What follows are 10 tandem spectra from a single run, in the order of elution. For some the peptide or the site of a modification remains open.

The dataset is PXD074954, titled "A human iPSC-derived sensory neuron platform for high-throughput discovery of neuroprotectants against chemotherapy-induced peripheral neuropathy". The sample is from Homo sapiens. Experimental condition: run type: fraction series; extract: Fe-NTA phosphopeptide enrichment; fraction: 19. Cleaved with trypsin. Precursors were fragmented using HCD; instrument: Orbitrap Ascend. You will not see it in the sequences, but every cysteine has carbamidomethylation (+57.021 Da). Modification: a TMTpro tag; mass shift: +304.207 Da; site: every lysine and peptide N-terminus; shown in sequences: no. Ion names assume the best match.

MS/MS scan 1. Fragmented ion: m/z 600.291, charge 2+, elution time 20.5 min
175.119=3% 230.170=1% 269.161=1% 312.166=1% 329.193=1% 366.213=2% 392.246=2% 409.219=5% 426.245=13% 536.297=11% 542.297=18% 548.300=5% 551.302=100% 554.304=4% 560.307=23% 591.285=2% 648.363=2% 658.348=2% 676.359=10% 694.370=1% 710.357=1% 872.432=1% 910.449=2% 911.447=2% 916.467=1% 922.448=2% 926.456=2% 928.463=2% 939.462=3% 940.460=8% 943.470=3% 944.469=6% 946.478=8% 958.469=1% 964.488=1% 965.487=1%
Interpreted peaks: 175.119: y1, 312.166: y3-NH3, 329.193: y3, 392.246: b1, 409.219: y4-NH3, 426.245: y4, 548.300: b3-H3PO4, 551.302: precursor-H3PO4^2, 554.304: y5, 591.285: precursor-H2O^2, 676.359: b4-H3PO4, 710.357: y7-H3PO4
Top candidate: SS[+79.9663]SQPPGR
Match probability: 60%
Alternatives: SSS[+79.9663]QPPGR (35%)
Taxon: Homo sapiens

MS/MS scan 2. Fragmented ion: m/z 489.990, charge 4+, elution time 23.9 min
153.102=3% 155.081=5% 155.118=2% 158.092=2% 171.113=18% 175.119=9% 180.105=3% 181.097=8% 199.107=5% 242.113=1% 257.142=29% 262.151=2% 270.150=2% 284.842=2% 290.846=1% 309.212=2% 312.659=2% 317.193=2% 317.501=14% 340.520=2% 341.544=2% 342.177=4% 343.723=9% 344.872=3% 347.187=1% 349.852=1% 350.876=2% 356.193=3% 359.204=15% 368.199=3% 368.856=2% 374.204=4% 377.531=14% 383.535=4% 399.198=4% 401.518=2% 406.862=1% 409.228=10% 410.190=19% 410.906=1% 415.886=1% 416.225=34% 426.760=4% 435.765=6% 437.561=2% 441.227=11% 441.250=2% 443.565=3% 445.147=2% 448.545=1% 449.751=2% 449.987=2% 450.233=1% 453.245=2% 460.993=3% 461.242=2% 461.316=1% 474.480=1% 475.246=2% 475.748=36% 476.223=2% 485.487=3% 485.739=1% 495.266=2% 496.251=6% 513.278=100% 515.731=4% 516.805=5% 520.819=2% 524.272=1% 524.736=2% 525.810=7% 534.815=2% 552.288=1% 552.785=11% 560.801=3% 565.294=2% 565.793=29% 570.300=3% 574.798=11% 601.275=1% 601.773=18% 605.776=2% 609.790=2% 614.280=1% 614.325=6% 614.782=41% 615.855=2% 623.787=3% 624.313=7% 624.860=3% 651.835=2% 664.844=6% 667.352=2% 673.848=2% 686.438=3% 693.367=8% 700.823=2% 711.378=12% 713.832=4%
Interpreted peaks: 155.081: PG internal, 158.092: y1-NH3, 171.113: PT-CO internal, 175.119: y1, 180.105: y3^2, 181.097: PT-H2O internal, 199.107: PT internal, 242.113: GPS internal, 257.142: y5^2, 262.151: y2, 309.212: b2^2, 342.177: y3-NH3, 343.723: b3-H3PO4^2, 347.187: y7-H2O^2, 356.193: y7^2, 359.204: y3, 399.198: y4-NH3, 416.225: y4, 448.545: b8^3, 450.233: PTPGP internal, 461.316: b1, 475.748: b5-H3PO4^2, 485.487: precursor-H2O^4, 485.739: precursor-H2O^4+i, 495.266: y5-H2O, 496.251: y5-NH3, 513.278: y5, 515.731: b5-H2O^2, 524.272: b6-H3PO4^2, 524.736: b5^2, 574.798: b7-H3PO4^2, 614.325: y6, 614.782: b7-H2O^2, 623.787: b7^2, 673.848: b9-H3PO4^2, 686.438: b3-H3PO4, 693.367: y7-H2O, 711.378: y7, 713.832: b9-H2O^2
Top candidate: RRS[+79.9663]PS[+79.9663]PTPTPGPSR
Match probability: 90%
Alternatives: RRS[+79.9663]PSPT[+79.9663]PTPGPSR (5%)
Mods: phosphorylation on S3 and phosphorylation on S5
Cleavages seen: 10 of 13
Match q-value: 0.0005
Taxon: Homo sapiens

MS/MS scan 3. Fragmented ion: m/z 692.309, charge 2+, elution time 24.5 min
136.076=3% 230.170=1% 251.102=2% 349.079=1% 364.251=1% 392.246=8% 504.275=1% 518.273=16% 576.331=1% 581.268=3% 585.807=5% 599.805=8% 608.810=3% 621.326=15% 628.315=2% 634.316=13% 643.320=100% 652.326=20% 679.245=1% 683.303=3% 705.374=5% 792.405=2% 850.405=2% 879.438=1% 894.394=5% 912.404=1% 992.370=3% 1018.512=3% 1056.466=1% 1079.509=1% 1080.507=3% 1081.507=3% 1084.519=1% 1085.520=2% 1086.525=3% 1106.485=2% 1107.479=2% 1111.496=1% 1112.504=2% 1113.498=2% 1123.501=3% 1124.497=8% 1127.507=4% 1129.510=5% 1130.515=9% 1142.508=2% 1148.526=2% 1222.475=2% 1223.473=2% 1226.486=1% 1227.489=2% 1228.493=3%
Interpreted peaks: 136.076: immonium Y, 251.102: y2-H3PO4, 349.079: y2, 364.251: a1, 392.246: b1, 518.273: b7^2, 576.331: b3, 581.268: y5-H3PO4, 599.805: b8^2, 643.320: precursor-H3PO4^2, 679.245: y5, 683.303: precursor-H2O^2, 705.374: b4, 792.405: b5, 879.438: b6, 894.394: y8-H3PO4, 992.370: y8, 1018.512: b7-NH3
Top candidate: SPSESSRYS[+79.9663]
Match probability: 99%
Alternatives: none
Mods: phosphorylation on S9
Cleavages seen: 7 of 8
Taxon: Homo sapiens

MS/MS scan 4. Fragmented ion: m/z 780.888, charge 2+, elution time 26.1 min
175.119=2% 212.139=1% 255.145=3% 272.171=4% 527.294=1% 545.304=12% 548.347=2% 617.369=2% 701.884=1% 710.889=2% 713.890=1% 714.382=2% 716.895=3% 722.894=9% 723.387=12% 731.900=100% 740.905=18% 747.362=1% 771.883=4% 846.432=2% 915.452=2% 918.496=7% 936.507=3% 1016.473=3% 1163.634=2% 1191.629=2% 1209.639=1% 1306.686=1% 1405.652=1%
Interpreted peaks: 175.119: y1, 255.145: y2-NH3, 272.171: y2, 527.294: y5-H2O, 545.304: y5, 548.347: b2, 617.369: b3-H3PO4, 731.900: precursor-H3PO4^2, 747.362: y7, 771.883: precursor-H2O^2, 846.432: y8, 915.452: y9-H3PO4, 918.496: b6-H3PO4, 1016.473: b6, 1191.629: b9-H3PO4
Top candidate: SRS[+79.9663]VSDSSVPR
Match probability: 98%
Alternatives: none
Mods: phosphorylation on S3
Cleavages seen: 6 of 10
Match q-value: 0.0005
Taxon: Homo sapiens

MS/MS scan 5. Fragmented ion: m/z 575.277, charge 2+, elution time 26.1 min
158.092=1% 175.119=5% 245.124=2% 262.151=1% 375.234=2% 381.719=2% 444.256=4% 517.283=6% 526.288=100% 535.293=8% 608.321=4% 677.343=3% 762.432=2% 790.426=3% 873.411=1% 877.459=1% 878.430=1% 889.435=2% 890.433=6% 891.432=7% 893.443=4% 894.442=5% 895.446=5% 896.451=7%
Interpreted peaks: 158.092: y1-NH3, 175.119: y1, 245.124: y2-NH3, 262.151: y2, 375.234: y3, 444.256: y4-H3PO4, 526.288: precursor-H3PO4^2, 608.321: b3, 677.343: b4-H3PO4, 790.426: b5-H3PO4, 877.459: b6-H3PO4
Top candidate: TSDS[+79.9663]LSR
Match probability: 98%
Alternatives: none
Mods: phosphorylation on S4
Cleavages seen: 4 of 6
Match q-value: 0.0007
Taxon: Homo sapiens

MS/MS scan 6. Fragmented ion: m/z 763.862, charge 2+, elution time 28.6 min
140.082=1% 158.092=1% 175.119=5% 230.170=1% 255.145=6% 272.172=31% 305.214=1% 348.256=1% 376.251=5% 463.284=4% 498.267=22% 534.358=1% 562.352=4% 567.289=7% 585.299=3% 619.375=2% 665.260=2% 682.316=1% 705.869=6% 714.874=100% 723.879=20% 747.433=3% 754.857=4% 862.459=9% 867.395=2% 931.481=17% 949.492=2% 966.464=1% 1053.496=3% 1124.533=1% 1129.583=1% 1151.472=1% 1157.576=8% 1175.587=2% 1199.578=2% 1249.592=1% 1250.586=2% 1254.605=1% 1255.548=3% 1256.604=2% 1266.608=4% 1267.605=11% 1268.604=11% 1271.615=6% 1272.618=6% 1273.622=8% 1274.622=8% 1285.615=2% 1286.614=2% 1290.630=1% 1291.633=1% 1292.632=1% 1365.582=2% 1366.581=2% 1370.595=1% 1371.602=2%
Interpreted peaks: 158.092: y1-NH3, 175.119: y1, 255.145: y2-NH3, 272.172: y2, 305.214: intact tag, 348.256: a1, 376.251: b1, 463.284: b2, 498.267: y4, 534.358: a3, 562.352: b3, 567.289: y5-H3PO4, 619.375: b4, 665.260: y5, 682.316: y6-H3PO4, 714.874: precursor-H3PO4^2, 747.433: b5, 754.857: precursor-H2O^2, 862.459: b6, 867.395: y8-H3PO4, 931.481: b7-H3PO4, 966.464: y9-H3PO4, 1053.496: y10-H3PO4, 1151.472: y10, 1157.576: b9-H3PO4, 1255.548: b9
Top candidate: ASVGQDS[+79.9663]PEPR
Match probability: 99%
Alternatives: none
Mods: phosphorylation on S7
Cleavages seen: 9 of 10
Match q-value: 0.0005
Taxon: Homo sapiens

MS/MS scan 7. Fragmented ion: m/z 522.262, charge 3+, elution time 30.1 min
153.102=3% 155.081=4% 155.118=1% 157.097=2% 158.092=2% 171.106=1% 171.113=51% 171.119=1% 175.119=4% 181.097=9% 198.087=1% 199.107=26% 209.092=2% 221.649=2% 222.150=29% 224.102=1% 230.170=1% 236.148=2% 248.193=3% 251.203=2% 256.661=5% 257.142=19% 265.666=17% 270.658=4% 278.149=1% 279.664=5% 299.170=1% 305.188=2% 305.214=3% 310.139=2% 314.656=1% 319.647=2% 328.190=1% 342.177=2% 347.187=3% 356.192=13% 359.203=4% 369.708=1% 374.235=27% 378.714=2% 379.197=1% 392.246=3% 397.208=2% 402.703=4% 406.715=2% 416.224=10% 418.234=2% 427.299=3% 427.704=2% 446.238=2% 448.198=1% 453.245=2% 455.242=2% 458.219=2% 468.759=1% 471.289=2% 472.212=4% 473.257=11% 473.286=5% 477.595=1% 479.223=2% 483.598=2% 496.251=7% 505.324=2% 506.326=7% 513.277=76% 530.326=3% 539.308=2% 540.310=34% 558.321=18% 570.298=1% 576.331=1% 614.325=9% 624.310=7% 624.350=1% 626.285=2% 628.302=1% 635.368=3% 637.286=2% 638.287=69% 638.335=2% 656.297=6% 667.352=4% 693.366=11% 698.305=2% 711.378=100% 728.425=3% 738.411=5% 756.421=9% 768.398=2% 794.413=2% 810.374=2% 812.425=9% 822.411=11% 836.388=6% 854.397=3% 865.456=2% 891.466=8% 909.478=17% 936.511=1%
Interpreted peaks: 155.081: PG internal, 158.092: y1-NH3, 171.113: PT-CO internal, 175.119: y1, 181.097: PT-H2O internal, 199.107: PT internal, 257.142: y5^2, 305.214: intact tag, 342.177: y3-NH3, 347.187: y7-H2O^2, 356.192: y7^2, 359.203: y3, 397.208: PTPT internal, 406.715: y8^2, 416.224: y4, 446.238: y9-H2O^2, 455.242: y9^2, 471.289: b2-H3PO4, 472.212: b1, 496.251: y5-NH3, 513.277: y5, 558.321: b3-H3PO4, 614.325: y6, 628.302: a3, 638.287: b3-H2O, 656.297: b3, 693.366: y7-H2O, 711.378: y7, 756.421: b5-H3PO4, 794.413: y8-H2O, 812.425: y8, 836.388: b5-H2O, 854.397: b5, 891.466: y9-H2O, 909.478: y9
Top candidate: S[+79.9663]PSPTPTPGPSR
Match probability: 98%
Alternatives: none
Mods: phosphorylation on S1
Cleavages seen: 9 of 11
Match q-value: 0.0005
Taxon: Homo sapiens

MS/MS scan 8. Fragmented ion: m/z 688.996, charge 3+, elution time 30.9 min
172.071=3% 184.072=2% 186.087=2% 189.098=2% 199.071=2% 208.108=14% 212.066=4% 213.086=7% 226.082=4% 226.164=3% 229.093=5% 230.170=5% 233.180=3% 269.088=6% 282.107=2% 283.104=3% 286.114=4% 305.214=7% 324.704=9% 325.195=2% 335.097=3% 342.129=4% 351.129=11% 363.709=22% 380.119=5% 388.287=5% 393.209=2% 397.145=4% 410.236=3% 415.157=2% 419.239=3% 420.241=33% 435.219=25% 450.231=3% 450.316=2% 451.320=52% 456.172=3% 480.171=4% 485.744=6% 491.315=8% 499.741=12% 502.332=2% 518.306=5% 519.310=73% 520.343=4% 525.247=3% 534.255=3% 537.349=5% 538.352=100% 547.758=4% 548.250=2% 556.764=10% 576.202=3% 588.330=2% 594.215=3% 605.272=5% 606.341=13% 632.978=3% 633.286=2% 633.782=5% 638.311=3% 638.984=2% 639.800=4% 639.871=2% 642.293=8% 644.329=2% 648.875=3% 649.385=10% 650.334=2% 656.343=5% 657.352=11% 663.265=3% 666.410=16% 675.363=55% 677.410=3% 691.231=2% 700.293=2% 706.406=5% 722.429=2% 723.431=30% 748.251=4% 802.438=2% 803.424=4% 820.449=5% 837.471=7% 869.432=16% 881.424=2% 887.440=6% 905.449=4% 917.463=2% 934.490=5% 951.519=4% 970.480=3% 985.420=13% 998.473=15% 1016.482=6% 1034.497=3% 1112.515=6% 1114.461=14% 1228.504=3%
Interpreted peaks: 172.071: NG internal, 186.087: GQ internal, 213.086: PD internal, 226.164: y1^2, 229.093: NN internal, 286.114: NNG internal, 305.214: intact tag, 324.704: y3-H2O^2, 325.195: y3-NH3^2, 342.129: PDE internal, 410.236: y5-H2O^2, 415.157: ENNG internal, 419.239: y5^2, 420.241: b1, 451.320: y1, 456.172: PDEN internal, 491.315: a2, 519.310: b2, 520.343: y2-H2O, 538.352: y2, 588.330: b3-H2O, 606.341: b3, 638.311: y9-NH3^2, 649.385: y3-NH3, 656.343: precursor-H3PO4^3, 666.410: y3, 675.363: b4-H3PO4, 706.406: y4-NH3, 723.431: y4, 820.449: y5-NH3, 837.471: y5, 887.440: b6-H3PO4, 934.490: y6-NH3, 951.519: y6, 985.420: b6, 1016.482: b7-H3PO4, 1114.461: b7, 1228.504: b8
Top candidate: DVSS[+79.9663]PDENNGQSK
Match probability: 99%
Alternatives: none
Mods: phosphorylation on S4
Cleavages seen: 10 of 12
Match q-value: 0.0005
Taxon: Homo sapiens

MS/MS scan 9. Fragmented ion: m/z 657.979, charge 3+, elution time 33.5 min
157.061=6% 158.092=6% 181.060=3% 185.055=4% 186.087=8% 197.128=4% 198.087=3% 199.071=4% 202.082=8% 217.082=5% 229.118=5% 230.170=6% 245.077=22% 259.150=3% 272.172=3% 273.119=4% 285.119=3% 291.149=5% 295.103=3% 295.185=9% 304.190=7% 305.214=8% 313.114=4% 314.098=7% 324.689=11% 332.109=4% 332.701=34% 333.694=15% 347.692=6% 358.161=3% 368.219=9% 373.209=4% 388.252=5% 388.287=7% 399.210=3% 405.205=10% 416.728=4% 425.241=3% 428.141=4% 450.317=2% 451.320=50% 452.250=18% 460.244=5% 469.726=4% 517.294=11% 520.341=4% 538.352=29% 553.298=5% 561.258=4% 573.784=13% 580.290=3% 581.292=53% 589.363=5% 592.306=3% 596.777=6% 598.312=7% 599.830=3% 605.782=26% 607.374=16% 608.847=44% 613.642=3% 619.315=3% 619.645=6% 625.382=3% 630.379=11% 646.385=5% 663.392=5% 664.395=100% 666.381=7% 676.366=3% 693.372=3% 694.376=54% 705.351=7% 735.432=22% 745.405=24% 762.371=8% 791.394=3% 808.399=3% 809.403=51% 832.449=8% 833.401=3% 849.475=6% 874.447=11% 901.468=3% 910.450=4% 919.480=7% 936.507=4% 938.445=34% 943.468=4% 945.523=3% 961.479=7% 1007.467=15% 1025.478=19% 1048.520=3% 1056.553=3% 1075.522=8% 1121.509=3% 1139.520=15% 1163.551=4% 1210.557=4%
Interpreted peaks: 158.092: NA-CO internal, 186.087: NA internal, 199.071: ES-H2O internal, 202.082: SN internal, 217.082: ES internal, 229.118: ID internal, 245.077: DE internal, 273.119: SNA internal, 304.190: y3-H3PO4^2, 305.214: intact tag, 314.098: DES-H2O internal, 332.109: DES internal, 332.701: y4-H3PO4^2, 358.161: EID internal, 368.219: y5-H3PO4^2, 425.241: y6-H3PO4^2, 451.320: y1, 452.250: b1, 517.294: b2-CH4SO, 520.341: y2-H2O, 538.352: y2, 553.298: a2, 581.292: b2, 607.374: y3-H3PO4, 630.379: b3-CH4SO, 664.395: y4-H3PO4, 666.381: a3, 676.366: b3-H2O, 694.376: b3, 705.351: y3, 735.432: y5-H3PO4, 745.405: b4-CH4SO, 762.371: y4, 791.394: b4-H2O, 809.403: b4, 833.401: y5, 849.475: y6-H3PO4, 874.447: b5-CH4SO, 910.450: a5, 936.507: y7-H3PO4, 938.445: b5, 961.479: b6-CH4SO, 1007.467: b6-H2O, 1025.478: b6, 1075.522: b7-CH4SO, 1121.509: b7-H2O, 1139.520: b7, 1210.557: b8
Top candidate: M[+15.9949]EIDESNAGS[+79.9663]SK
Match probability: 98%
Alternatives: none
Mods: oxidation on M1 and phosphorylation on S10
Cleavages seen: 11 of 11
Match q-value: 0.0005
Taxon: Homo sapiens

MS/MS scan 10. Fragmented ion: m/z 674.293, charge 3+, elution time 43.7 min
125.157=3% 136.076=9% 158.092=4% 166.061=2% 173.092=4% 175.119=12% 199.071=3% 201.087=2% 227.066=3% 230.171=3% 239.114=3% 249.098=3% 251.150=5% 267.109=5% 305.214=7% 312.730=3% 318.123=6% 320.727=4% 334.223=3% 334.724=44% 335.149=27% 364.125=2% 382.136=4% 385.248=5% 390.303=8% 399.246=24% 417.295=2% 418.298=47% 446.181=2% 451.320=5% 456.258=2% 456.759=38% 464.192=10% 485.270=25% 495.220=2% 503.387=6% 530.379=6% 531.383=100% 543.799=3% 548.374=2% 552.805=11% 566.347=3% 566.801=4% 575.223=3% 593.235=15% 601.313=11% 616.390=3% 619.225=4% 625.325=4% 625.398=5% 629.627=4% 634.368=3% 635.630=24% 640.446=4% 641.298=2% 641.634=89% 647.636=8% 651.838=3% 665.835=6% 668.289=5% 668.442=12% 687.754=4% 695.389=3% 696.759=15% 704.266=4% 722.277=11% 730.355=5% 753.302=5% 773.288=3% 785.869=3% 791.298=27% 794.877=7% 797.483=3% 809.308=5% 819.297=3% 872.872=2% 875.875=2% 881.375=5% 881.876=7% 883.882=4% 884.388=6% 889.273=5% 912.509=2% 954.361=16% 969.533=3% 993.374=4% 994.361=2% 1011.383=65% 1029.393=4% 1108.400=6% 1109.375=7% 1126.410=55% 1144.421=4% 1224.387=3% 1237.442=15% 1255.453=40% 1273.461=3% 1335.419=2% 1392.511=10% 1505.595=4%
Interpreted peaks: 136.076: immonium Y, 158.092: y1-NH3, 175.119: y1, 239.114: HE-CO internal, 249.098: HE-H2O internal, 251.150: IH internal, 267.109: HE internal, 305.214: intact tag, 318.123: y2-NH3, 334.724: b3^2, 335.149: y2, 364.125: HED-H2O internal, 382.136: HED internal, 390.303: a1, 399.246: b4^2, 418.298: b1, 446.181: y3-H2O, 456.759: b5^2, 464.192: y3, 485.270: b6^2, 495.220: IHED internal, 503.387: a2, 531.383: b2, 566.801: b7^2, 575.223: y4-H2O, 593.235: y4, 601.313: b8-H3PO4^2, 640.446: a3, 641.298: b8-H2O^2, 641.634: precursor-H3PO4^3, 665.835: b9-H3PO4^2, 668.289: precursor-H2O^3, 668.442: b3, 696.759: y11-H3PO4^2, 704.266: y5-H2O, 722.277: y5, 730.355: b10-H3PO4^2, 753.302: y12-H3PO4^2, 791.298: y6-H3PO4, 794.877: b11-H3PO4^2, 797.483: b4, 889.273: y6, 912.509: b5, 954.361: y7-H3PO4, 969.533: b6, 1011.383: y8-H3PO4, 1126.410: y9-H3PO4, 1224.387: y9, 1255.453: y10-H3PO4, 1335.419: y10-H2O, 1392.511: y11-H3PO4, 1505.595: y12-H3PO4
Top candidate: IIHEDGYS[+79.9663]EEECR
Match probability: 99%
Alternatives: none
Mods: phosphorylation on S8
Cleavages seen: 12 of 12
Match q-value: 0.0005
Taxon: Homo sapiens